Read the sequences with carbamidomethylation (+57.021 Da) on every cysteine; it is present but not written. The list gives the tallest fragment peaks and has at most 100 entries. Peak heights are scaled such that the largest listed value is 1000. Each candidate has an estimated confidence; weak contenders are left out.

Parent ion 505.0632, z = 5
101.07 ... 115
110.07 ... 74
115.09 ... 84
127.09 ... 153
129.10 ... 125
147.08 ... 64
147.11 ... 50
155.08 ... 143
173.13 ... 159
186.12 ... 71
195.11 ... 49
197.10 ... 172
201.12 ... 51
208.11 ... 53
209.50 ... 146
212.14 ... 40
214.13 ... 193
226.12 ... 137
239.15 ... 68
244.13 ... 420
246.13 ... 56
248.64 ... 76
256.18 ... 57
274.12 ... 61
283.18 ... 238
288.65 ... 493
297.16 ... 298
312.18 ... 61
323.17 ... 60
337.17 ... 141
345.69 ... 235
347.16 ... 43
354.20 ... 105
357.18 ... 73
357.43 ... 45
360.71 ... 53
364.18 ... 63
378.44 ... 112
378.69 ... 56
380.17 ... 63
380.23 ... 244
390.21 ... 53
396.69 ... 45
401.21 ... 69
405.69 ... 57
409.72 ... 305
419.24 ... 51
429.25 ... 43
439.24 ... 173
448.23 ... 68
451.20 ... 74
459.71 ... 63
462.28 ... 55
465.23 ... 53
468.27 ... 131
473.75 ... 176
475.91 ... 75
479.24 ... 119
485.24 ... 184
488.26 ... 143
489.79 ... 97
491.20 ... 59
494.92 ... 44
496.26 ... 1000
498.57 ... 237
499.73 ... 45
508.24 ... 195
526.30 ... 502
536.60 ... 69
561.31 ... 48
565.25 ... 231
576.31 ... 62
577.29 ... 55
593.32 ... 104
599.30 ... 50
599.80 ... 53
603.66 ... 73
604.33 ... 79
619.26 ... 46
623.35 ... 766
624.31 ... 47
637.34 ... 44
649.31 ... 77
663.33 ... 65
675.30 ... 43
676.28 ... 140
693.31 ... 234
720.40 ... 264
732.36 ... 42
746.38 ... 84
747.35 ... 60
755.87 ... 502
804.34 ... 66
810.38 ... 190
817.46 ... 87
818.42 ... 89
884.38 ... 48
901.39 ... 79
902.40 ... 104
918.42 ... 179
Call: GRPQGPPQQGGHQQGPPPPPPGKPQ
Conf.: 0.99
PTMs: none | Precursor mass error: +2.4 ppm | Explained intensity: 64% | From protein: Salivary acidic proline-rich phosphoprotein 1/2 (PRH1, P02810) | Order not shown by the fragments: G1-R2, P3-Q4, G10-H12, G22-K23
Peaks accounted for: 101.07 is Imm-Q, 110.07 is Imm-H, 127.09 is int. GP-CO, 147.08 is y1, 155.08 is int. GP, 186.12 is int. GK, 195.11 is int. PP, 197.10 is b2-NH3, 214.13 is b2, 226.12 is y2-H2O, 244.13 is y2, 248.64 is b5++, 283.18 is int. PGK, 288.65 is b6-NH3++, 297.16 is b6++, 312.18 is y6++, 323.17 is int. PPQ, 337.17 is b7-NH3++, 345.69 is b7++, 360.71 is y7++, 380.17 is int. QGGH, 380.23 is int. PPGK, 401.21 is b8-NH3++, 409.72 is b8++, 429.25 is y4, 439.24 is b4, 451.20 is int. GHQQ, 465.23 is b9-NH3++, 468.27 is a5, 473.75 is b9++, 479.24 is b5-NH3, 485.24 is b14+++, 496.26 is b5, 526.30 is y5, 536.60 is b16+++, 593.32 is b6, 599.30 is b12++, 599.80 is b12++ isotope, 623.35 is y6, 663.33 is b13++, 720.40 is y7, 747.35 is b15-NH3++, 755.87 is b15++, 817.46 is y8, 818.42 is b8

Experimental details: Species sampled: Homo sapiens. Sample details: material: stimulated saliva; extract: LysC and trypsin digest; method: nano-LC C18 reversed phase, Q Exactive HF, top12 DDA HCD. The data were collected using HCD fragmentation.